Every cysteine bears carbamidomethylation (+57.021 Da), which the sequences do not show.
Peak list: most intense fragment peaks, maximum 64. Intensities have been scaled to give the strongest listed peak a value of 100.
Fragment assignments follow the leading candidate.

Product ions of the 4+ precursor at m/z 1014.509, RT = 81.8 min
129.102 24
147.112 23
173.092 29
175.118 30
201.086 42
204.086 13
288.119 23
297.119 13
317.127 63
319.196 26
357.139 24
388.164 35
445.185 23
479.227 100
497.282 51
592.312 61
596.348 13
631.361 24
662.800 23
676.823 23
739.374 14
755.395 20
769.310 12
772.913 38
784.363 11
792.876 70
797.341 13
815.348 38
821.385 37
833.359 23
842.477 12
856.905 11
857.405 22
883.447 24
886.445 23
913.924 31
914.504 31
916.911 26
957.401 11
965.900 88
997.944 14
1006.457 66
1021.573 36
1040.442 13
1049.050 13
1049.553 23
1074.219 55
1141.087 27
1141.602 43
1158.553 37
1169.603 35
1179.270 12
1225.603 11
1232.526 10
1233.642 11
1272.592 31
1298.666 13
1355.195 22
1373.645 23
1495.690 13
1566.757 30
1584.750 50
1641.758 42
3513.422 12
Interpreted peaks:
147.11  y1
319.20  y3
479.23  y4
592.31  y5
739.37  y6
886.45  y7
1158.55  y10
1272.59  y11
1373.65  y12
1584.75  y14
792.88  y14++
1641.76  y15
821.39  y15++
856.91  y16++
913.92  y17++
129.10  y1-H2O
784.36  y14-NH3++
1006.46  b8-NH3
317.13  int MAN
388.16  int MANA
857.41  y16++ isotope
Match: KFEDENFILKHTGPGILSMANAGPNTNGSQFFICTAK
Chance of being right: 90%
Molecular formula: C180H276N48O55S2 | Calculated monoisotopic mass: 4053.9717 Da | Explained intensity: 43% | Bonds covered: 13 of 36 | Protein: Peptidyl-prolyl cis-trans isomerase A (PPIA, P62937) | Residues: 82-118 | Species: Homo sapiens | Order taken from the database: K1-A20, P24-N25, G28-Q30, T35-A36

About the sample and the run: Species of origin: Homo sapiens. Recorded for this sample: method: strong cation exchange fractionation; extract: strong cation exchange peptide fraction; fraction: SCX fraction 4. The fragments were produced by HCD.